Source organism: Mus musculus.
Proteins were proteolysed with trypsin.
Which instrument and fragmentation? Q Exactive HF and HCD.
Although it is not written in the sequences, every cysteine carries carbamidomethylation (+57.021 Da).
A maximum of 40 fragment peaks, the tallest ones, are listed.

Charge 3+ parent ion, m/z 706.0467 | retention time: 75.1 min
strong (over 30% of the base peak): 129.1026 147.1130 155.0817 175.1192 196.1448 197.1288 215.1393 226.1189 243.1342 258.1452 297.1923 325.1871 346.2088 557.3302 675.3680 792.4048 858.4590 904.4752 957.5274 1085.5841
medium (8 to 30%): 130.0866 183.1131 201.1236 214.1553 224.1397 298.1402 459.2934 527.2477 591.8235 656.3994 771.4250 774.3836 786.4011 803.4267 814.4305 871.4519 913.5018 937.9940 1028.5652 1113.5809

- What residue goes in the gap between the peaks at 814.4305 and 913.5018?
  The difference is 99.0713, which corresponds to valine (V), residue mass 99.0684.

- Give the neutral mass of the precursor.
  2115.118 Da [(m/z − 1.00728) × 3].

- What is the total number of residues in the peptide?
  The peptide is 19 residues long.

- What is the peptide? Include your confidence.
  LESEKLNVAEVTQSEIAQK - high

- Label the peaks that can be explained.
  215.1393 a2; 129.1026 y1-H2O; 675.3680 y6; 147.1130 y1; 904.4752 y8; 243.1342 b2; 346.2088 y3; 258.1452 y2-NH3; 130.0866 y1-NH3; 459.2934 y4; 803.4267 y7; 1113.5809 b10; 814.4305 b7; 786.4011 y7-NH3; 913.5018 b8
Likely interfering peptide: LDPGAVSDVPEAIK (2+), giving 557.3302 y5; 656.3994 y6; 771.4250 y7; 858.4590 y8; 957.5274 y9; 1028.5652 y10; 1085.5841 y11